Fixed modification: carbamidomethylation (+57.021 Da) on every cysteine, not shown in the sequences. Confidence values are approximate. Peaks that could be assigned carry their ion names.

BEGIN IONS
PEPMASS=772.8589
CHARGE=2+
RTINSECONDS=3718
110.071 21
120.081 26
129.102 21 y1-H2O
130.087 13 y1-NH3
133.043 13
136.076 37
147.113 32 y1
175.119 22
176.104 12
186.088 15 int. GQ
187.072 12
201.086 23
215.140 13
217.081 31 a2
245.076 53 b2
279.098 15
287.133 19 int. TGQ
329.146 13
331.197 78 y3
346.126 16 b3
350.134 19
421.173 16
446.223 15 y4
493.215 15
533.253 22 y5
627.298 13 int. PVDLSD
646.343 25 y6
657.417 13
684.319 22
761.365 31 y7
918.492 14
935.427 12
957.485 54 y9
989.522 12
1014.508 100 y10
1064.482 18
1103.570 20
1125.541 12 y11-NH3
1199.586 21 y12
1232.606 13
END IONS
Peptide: N(+0.98)ETGQGPVDLSDPSK - confident, 98%
Modified residues: deamidation on N1
Precursor mass error: +2.0 ppm
Cleavages seen: 10 of 14
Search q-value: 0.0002
Protein's organism: Mus musculus

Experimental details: Sample source (organism): Mus musculus. Experimental condition: genotype: wild type. Protease: trypsin. Precursors were fragmented using HCD; instrument: Q Exactive Plus.